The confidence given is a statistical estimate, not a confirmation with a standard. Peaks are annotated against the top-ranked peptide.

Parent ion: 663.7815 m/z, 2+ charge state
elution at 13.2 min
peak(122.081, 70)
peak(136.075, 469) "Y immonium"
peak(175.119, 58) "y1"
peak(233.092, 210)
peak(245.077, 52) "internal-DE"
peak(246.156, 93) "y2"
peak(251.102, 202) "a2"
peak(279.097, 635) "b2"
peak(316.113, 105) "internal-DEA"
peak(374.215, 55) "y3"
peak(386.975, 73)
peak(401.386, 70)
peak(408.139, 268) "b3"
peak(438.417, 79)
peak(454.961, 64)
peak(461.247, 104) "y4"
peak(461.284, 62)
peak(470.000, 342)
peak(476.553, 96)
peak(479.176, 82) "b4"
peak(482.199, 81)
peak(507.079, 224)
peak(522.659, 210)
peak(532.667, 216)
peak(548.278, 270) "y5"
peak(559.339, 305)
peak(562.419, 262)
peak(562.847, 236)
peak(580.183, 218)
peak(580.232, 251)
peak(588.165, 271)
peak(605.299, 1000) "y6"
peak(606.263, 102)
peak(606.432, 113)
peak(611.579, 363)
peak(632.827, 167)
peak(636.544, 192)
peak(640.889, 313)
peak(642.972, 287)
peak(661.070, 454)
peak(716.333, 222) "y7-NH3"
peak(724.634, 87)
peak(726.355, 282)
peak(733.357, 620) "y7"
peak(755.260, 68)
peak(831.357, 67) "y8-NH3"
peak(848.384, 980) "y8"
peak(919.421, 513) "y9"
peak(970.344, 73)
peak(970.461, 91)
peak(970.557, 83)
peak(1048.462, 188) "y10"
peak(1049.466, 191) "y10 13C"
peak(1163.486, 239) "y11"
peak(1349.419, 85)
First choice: YDEADQGSSQAR, 0.99
Modifications: none
Elemental formula: C52H79N17O24
Share of listed intensity explained: 51%
Bond coverage: 11 of 11
Source protein: Protein transport protein SEC23 (SS50377_13749, V6LNC0)
Order taken from the database: none

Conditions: Derived from Spironucleus salmonicida. Proteins were digested with trypsin. Acquisition instrument: Orbitrap Fusion Lumos.